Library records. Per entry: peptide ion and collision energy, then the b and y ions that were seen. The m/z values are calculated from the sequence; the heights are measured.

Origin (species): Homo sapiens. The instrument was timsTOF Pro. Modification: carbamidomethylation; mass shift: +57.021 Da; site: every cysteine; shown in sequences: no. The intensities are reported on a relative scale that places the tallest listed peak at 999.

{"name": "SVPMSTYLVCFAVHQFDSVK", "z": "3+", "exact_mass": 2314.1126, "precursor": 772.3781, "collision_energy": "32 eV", "ms2": [[333.213, 999, "y3"], [595.309, 560, "y5"], [723.367, 388, "y6"], [856.927, 500, "y14(2+)"], [860.426, 500, "y7"], [950.967, 740, "y16(2+)"], [1065.013, 663, "y18(2+)"], [1177.600, 362, "y10"]]}

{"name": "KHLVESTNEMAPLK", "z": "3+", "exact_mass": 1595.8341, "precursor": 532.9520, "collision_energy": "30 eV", "ms2": [[260.197, 692, "y2"], [357.250, 710, "y3"], [428.287, 999, "y4"], [452.234, 656, "y8(2+)"], [478.314, 993, "b4"], [559.327, 475, "y5"], [607.356, 536, "b5"], [620.803, 873, "b11(2+)"], [666.347, 584, "y12(2+)"], [688.370, 590, "y6"], [795.436, 343, "b7"], [802.413, 313, "y7"], [903.460, 355, "y8"], [909.479, 559, "b8"], [1038.521, 945, "b9"]]}

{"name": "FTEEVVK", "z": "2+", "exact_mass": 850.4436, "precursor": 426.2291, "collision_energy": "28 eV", "ms2": [[345.250, 326, "y3"], [378.166, 450, "b3"], [474.292, 339, "y4"], [603.335, 223, "y5"], [704.383, 999, "y6"]]}

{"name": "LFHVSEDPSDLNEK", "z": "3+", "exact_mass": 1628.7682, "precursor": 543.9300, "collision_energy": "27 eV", "ms2": [[390.198, 331, "y3"], [398.219, 970, "b3"], [401.701, 826, "y7(2+)"], [414.698, 791, "b7(2+)"], [463.224, 834, "b8(2+)"], [497.287, 683, "b4"], [503.282, 539, "y4"], [584.319, 532, "b5"], [618.309, 510, "y5"], [685.315, 582, "y12(2+)"], [705.341, 554, "y6"], [713.362, 755, "b6"], [802.394, 690, "y7"], [828.389, 999, "b7"], [917.421, 474, "y8"], [1133.496, 374, "y10"]]}

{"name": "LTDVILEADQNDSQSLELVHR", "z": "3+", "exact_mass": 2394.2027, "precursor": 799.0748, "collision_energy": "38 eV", "ms2": [[312.178, 448, "y2"], [411.246, 430, "y3"], [429.234, 623, "b4"], [524.330, 999, "y4"], [542.318, 939, "b5"], [592.307, 702, "y10(2+)"], [649.328, 908, "y11(2+)"], [653.373, 781, "y5"], [655.403, 854, "b6"], [713.358, 587, "y12(2+)"], [766.457, 654, "y6"], [770.871, 182, "y13(2+)"], [784.445, 297, "b7"], [806.390, 781, "y14(2+)"], [853.489, 430, "y7"], [855.482, 127, "b8"], [870.911, 914, "y15(2+)"], [927.453, 605, "y16(2+)"], [970.509, 412, "b9"], [981.548, 497, "y8"], [983.995, 666, "y17(2+)"], [1033.529, 448, "y18(2+)"], [1068.580, 182, "y9"], [1091.043, 109, "y19(2+)"], [1183.607, 527, "y10"], [1297.650, 430, "y11"], [1425.708, 363, "y12"]]}

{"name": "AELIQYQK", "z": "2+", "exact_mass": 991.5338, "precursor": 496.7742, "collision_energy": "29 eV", "ms2": [[314.171, 716, "b3"], [427.255, 361, "b4"], [438.235, 122, "y3"], [555.314, 122, "b5"], [566.293, 389, "y4"], [679.377, 999, "y5"], [792.461, 194, "y6"], [921.504, 266, "y7"]]}

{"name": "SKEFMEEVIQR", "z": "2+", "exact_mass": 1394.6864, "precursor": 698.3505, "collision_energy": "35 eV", "ms2": [[345.177, 635, "b3"], [416.262, 799, "y3"], [492.245, 999, "b4"], [623.286, 193, "b5"], [644.373, 557, "y5"], [773.415, 392, "y6"], [904.456, 514, "y7"], [1051.524, 657, "y8"], [1180.567, 835, "y9"]]}

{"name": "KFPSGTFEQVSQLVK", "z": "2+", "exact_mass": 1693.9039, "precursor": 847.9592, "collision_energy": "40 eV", "ms2": [[276.171, 652, "b2"], [574.356, 999, "y5"], [673.424, 411, "y6"], [765.393, 319, "b7"], [801.483, 652, "y7"], [894.436, 475, "b8"], [930.525, 376, "y8"], [1022.494, 595, "b9"], [1077.594, 170, "y9"], [1121.563, 645, "b10"], [1178.642, 404, "y10"], [1235.663, 517, "y11"], [1322.695, 510, "y12"], [1336.653, 602, "b12"], [1419.748, 539, "y13"]]}

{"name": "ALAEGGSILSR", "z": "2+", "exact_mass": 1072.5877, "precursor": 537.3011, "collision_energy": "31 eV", "ms2": [[256.166, 181, "b3"], [375.235, 269, "y3"], [488.319, 176, "y4"], [575.351, 248, "y5"], [586.283, 202, "b7"], [632.373, 422, "y6"], [689.394, 999, "y7"], [699.367, 223, "b8"], [818.437, 248, "y8"], [889.474, 818, "y9"], [1002.558, 122, "y10"]]}

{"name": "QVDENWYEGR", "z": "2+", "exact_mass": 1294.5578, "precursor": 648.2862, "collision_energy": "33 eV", "ms2": [[232.140, 728, "y2"], [343.161, 522, "b3"], [361.183, 999, "y3"], [524.246, 301, "y4"], [586.247, 226, "b5"], [710.326, 291, "y5"], [772.326, 407, "b6"], [824.369, 427, "y6"], [935.389, 462, "b7"], [953.411, 256, "y7"], [1068.438, 321, "y8"], [1167.506, 321, "y9"]]}